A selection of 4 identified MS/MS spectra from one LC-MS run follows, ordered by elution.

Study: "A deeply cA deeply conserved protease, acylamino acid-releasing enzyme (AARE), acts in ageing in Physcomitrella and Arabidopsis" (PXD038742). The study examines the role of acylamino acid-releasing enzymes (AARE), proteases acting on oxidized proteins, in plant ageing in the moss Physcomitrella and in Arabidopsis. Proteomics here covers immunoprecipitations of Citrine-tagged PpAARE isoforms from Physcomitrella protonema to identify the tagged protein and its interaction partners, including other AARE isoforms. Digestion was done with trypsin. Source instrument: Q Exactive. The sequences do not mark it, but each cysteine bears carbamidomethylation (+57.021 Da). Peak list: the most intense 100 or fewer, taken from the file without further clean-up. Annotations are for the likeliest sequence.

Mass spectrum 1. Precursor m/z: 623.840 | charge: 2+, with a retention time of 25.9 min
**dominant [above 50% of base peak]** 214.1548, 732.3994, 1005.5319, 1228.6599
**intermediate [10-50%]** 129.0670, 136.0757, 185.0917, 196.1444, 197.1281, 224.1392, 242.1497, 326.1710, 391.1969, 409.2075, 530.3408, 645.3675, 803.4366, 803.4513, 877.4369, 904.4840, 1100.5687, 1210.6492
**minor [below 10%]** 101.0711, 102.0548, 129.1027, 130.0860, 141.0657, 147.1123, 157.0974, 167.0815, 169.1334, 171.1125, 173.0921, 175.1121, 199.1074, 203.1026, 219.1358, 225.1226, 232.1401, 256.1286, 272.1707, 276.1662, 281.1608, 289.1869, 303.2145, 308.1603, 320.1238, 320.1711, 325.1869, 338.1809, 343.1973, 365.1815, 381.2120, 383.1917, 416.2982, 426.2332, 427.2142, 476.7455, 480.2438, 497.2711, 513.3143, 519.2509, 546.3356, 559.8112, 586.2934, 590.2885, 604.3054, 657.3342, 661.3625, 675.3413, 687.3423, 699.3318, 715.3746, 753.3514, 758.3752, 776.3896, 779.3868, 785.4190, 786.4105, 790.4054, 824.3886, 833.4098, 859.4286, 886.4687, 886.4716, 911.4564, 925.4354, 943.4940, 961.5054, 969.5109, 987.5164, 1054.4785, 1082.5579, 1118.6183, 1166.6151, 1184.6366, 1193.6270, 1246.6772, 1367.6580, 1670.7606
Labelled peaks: 147.1123 y1 | 303.2145 y2 | 416.2982 y3 | 530.3408 y4 | 645.3675 y5 | 732.3994 y6 | 803.4366 y7 | 904.4840 y8 | 1005.5319 y9 | 1118.6183 y10 | 559.8112 y10 2+ | 242.1497 b2 | 343.1973 b3 | 1100.5687 b10 | 129.1027 y1-H2O | 130.0860 y1-NH3 | 513.3143 y4-NH3 | 715.3746 y6-NH3 | 785.4190 y7-H2O | 786.4105 y7-NH3 | 886.4716 y8-H2O | 987.5164 y9-H2O | 224.1392 b2-H2O | 225.1226 b2-NH3 | 325.1869 b3-H2O | 326.1710 b3-NH3 | 426.2332 b4-H2O | 427.2142 b4-NH3 | 497.2711 b5-H2O | 699.3318 b7-H2O | 1082.5579 b10-H2O | 101.0711 a1 | 214.1548 a2 | 1246.6772 precursor | 173.0921 TA internal | 185.0917 TT-H2O internal | 203.1026 TT internal
Ranked matches: {"QITTASDNLRK": 0.99}
Theoretical neutral mass: 1245.6677 Da
Intensity explained: 54%
Probable second peptide in the scan: TPSSEGGAKETAYANETR (3+), giving 199.1074 b2 | 276.1662 y2 | 519.2509 y4 | 590.2885 y5 | 753.3514 y6 | 824.3886 y7 | 925.4354 y8 | 1054.4785 y9 | 1367.6580 y13 | 1670.7606 y16

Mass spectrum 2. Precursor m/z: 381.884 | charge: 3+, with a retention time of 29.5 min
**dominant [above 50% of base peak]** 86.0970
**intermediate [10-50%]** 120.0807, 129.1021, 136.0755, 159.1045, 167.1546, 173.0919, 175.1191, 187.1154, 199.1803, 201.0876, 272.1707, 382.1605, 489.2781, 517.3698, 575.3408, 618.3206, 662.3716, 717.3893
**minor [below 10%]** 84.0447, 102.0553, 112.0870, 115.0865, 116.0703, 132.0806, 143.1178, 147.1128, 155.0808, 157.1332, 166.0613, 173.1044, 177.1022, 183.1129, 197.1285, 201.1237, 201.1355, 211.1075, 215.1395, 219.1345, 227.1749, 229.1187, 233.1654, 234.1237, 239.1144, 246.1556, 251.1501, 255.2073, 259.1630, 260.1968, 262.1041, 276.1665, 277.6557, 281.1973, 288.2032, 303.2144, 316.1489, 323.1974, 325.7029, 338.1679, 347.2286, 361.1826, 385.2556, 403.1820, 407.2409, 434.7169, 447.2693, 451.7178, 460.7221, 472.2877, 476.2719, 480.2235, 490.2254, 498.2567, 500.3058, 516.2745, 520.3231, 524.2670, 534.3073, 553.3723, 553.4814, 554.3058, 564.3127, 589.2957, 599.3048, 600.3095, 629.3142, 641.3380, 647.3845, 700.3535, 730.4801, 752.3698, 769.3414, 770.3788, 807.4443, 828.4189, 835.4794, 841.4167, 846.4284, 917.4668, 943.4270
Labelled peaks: 147.1128 y1 | 303.2144 y2 | 489.2781 y4 | 618.3206 y5 | 717.3893 y6 | 846.4284 y7 | 917.4668 y8 | 227.1749 b2 | 129.1021 y1-H2O | 600.3095 y5-H2O | 828.4189 y7-H2O | 199.1803 a2 | 84.0447 Imm-E-H2O | 86.0970 Imm-L/I | 102.0553 Imm-E | 112.0870 Imm-R-NH3
Ranked matches: {"LLAEVEADRK": 0.99}
Theoretical neutral mass: 1142.6295 Da
Intensity explained: 36%

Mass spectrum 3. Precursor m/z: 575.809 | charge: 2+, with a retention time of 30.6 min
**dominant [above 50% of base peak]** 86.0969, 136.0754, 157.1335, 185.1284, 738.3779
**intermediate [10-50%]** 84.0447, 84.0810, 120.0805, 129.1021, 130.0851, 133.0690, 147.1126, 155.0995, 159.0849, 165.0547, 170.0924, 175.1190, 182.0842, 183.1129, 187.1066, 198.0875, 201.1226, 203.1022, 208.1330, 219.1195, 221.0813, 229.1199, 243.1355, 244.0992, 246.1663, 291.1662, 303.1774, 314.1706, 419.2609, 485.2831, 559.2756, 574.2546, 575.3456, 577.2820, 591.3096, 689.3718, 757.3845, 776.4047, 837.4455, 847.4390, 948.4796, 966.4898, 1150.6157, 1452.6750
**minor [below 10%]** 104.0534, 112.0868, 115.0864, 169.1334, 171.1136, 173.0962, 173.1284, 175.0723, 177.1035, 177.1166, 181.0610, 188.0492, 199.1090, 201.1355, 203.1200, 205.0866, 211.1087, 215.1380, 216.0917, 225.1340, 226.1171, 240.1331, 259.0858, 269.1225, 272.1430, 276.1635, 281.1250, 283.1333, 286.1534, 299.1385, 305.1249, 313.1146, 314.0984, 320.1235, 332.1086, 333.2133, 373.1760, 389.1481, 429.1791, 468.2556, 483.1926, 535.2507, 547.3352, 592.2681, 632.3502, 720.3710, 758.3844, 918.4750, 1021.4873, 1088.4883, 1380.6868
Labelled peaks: 147.1126 y1 | 291.1662 y3 | 419.2609 y4 | 591.3096 y6 | 738.3779 y7 | 837.4455 y8 | 966.4898 y9 | 185.1284 b2 | 314.1706 b3 | 129.1021 y1-H2O | 130.0851 y1-NH3 | 187.1066 y2-NH3 | 720.3710 y7-H2O | 948.4796 y9-H2O | 157.1335 a2 | 1150.6157 precursor | 320.1235 FGD internal | 84.0447 Imm-E-H2O | 84.0810 Imm-K-NH3 | 86.0969 Imm-L/I | 120.0805 Imm-F
Ranked matches: {"AIEVFGDKSGK": 0.99}
Theoretical neutral mass: 1149.6030 Da
Intensity explained: 43%

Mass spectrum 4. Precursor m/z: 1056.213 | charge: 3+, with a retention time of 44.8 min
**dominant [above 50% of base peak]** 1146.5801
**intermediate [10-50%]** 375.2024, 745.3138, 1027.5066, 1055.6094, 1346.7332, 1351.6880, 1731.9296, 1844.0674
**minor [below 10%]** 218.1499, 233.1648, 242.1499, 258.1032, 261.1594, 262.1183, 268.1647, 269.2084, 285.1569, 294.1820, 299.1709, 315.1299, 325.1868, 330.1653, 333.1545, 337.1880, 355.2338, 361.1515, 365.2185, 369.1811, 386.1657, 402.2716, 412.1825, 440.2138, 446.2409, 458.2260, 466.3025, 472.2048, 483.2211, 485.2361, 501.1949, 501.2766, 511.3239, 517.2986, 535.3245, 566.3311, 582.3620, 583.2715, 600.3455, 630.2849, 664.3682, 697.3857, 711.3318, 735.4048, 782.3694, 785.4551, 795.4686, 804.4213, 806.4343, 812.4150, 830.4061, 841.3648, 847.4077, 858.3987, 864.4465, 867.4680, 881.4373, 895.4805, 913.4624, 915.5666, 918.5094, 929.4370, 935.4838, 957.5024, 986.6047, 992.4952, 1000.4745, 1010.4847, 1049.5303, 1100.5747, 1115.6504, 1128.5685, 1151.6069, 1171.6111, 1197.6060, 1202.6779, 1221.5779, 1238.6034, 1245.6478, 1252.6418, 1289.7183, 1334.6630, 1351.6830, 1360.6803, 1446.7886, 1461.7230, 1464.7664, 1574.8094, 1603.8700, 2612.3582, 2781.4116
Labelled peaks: 218.1499 y2 | 402.2716 y4 | 517.2986 y5 | 664.3682 y6 | 735.4048 y7 | 864.4465 y8 | 935.4838 y9 | 1049.5303 y11 | 1146.5801 y12 | 1245.6478 y13 | 1360.6803 y14 | 1461.7230 y15 | 1574.8094 y16 | 511.3239 b5 | 582.3620 b6 | 697.3857 b7 | 913.4624 b9 | 1027.5066 b10 | 1238.6034 b12 | 1351.6830 b13 | 1464.7664 b14 | 1128.5685 y12-H2O | 1010.4847 b10-NH3 | 1221.5779 b12-NH3 | 1334.6630 b13-NH3 | 242.1499 LQ internal | 285.1569 VAN internal | 299.1709 ANL internal | 315.1299 GGAE internal | 325.1868 PNL internal | 330.1653 LTD internal | 355.2338 LLQ internal | 412.1825 PGGAE internal | 458.2260 QLTD internal | 483.2211 PGGAEA internal | 566.3311 PNLLQ internal
Ranked matches: {"LVANLADSENPNLLQLTDVPGGAEAFDLAAK": 0.99}
Theoretical neutral mass: 3165.6194 Da
Intensity explained: 47%